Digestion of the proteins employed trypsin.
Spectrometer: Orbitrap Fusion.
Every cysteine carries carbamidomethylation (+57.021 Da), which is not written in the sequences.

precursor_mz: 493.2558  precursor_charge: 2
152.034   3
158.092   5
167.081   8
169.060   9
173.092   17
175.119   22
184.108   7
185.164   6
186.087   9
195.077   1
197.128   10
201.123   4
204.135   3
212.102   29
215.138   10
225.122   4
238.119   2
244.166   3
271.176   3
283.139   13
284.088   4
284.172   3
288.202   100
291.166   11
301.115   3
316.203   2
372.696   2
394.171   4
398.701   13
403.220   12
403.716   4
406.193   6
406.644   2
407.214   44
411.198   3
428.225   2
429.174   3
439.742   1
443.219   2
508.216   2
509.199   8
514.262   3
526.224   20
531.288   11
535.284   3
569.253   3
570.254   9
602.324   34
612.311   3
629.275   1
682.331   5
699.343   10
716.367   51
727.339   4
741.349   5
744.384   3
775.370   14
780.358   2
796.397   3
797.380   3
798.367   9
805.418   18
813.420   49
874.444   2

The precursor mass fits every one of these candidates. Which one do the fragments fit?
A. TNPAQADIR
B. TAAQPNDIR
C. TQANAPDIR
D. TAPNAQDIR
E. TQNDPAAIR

TAPNAQDIR, labeled D. Ion matches (b and y): 3 for A, 5 for B, 2 for C, 8 for D and 2 for E.

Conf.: high
Annotated peaks: 288.202 (y2+), 716.367 (y6+), 813.420 (y7+), 407.214 (y7++), 602.324 (y5+), 212.102 (int PN), 175.119 (y1+), 526.224 (int PNAQD), 173.092 (b2+), 283.139 (int APN), 398.701 (y7-NH3++), 531.288 (y4+), 699.343 (y6-NH3+), 184.108 (int PN-CO), 158.092 (y1-NH3+), 514.262 (y4-NH3+), 411.198 (int PNAQ), 271.176 (y2-NH3+), 796.397 (y7-NH3+), 429.174 (int NAQD)
Looks chimeric with: GQDLYDSGK/2 at m/z 491.73, with 186.087 (b2+), 204.135 (y2+), 291.166 (y3+), 301.115 (b3+), 406.193 (y4+), 569.253 (y5+)